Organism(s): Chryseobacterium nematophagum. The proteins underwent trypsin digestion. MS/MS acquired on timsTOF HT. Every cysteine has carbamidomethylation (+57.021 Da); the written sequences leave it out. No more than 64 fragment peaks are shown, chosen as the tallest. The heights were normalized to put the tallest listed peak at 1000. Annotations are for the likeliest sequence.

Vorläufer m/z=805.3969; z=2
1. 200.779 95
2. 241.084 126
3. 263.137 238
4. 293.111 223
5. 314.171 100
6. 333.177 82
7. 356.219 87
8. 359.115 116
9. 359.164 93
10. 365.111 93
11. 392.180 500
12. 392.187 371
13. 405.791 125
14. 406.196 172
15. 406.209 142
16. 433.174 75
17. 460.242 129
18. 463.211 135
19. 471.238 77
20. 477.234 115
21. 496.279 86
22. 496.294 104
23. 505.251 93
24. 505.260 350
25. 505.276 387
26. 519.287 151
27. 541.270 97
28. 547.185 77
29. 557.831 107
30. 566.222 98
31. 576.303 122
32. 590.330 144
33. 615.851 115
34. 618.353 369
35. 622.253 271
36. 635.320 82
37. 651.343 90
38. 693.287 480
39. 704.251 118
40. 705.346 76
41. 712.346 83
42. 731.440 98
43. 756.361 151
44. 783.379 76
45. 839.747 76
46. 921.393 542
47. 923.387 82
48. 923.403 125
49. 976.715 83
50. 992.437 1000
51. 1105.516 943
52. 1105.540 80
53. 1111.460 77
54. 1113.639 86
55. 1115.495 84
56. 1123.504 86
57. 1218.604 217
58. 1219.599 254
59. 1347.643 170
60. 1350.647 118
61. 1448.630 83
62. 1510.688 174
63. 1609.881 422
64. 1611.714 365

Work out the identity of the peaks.
333.177 y3 +DAK
622.253 y5 +EC
693.287 y6 +A
921.393 y8 +DI
992.437 y9 +A
1105.516 y10 +L
1218.604 y11 +I
1347.643 y12 +E
1510.688 y13 +Y
263.137 b2 +VY
392.180 b3 +E
505.260 b4 +I
618.353 b5 +L
293.111 YE internal
314.171 IAE internal
356.219 EIL internal
406.196 YEI internal
1219.599 y11 13C

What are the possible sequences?
VYEILADIAECDAK
Estimated confidence: confident

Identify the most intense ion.
The signal at m/z 992.437 is annotated y9: the last 9 residues (ADIAECDAK), charge 1+.

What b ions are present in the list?
b2, b3, b4 and b5.